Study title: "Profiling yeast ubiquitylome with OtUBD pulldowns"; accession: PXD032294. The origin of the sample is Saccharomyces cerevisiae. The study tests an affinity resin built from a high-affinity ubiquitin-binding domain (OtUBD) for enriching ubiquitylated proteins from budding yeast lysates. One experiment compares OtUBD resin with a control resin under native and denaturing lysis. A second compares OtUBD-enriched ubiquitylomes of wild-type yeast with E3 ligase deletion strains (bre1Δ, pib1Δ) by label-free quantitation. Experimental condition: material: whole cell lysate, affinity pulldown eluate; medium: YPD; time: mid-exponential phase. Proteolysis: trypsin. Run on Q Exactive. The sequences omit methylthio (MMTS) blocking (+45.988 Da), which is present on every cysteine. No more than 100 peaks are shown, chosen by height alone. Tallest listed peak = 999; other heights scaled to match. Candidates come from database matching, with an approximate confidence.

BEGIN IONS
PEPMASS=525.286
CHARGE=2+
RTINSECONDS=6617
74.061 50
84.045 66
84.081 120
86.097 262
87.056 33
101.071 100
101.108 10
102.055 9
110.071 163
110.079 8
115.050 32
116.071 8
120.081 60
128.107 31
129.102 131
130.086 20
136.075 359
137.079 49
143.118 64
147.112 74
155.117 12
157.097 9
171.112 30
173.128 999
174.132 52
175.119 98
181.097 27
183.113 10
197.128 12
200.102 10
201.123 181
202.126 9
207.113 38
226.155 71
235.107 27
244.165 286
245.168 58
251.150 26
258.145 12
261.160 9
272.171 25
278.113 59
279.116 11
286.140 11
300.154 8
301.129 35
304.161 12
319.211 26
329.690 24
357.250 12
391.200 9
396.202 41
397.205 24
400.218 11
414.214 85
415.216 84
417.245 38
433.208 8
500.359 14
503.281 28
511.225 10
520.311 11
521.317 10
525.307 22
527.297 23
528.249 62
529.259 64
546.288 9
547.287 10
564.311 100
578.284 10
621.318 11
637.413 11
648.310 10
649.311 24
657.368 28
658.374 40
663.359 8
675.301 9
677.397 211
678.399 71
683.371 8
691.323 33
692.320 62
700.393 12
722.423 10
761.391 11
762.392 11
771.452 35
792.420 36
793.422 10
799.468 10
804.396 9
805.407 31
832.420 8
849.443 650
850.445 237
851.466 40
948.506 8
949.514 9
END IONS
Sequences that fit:
#1 TVGDLFLER	very strong
Molecular formula: C47H76N12O15
Monoisotopic mass: 1048.5553 Da
Explained intensity: 55%
Cleavages seen: 8 of 8
Protein match: Protein arginine N-methyltransferase 2 (RMT2, Q03305)
Location: 114-122
Organism: Saccharomyces cerevisiae
Interpreted peaks:
175.12: y1
304.16: y2
417.25: y3
564.31: y4
677.40: y5
792.42: y6
849.44: y7
948.51: y8
201.12: b2
258.15: b3
400.22: y3-NH3
547.29: y4-NH3
832.42: y7-NH3
183.11: b2-H2O
74.06: a1
173.13: a2
129.10: VG-CO internal
157.10: VG internal
261.16: LF internal
286.14: GDL internal
433.21: GDLF internal
84.05: imm. E-H2O
86.10: imm. L/I
102.06: imm. E
120.08: imm. F
174.13: a2 iso1
202.13: b2 iso1
678.40: y5 iso1
793.42: y6 iso1
850.45: y7 iso1
949.51: y8 iso1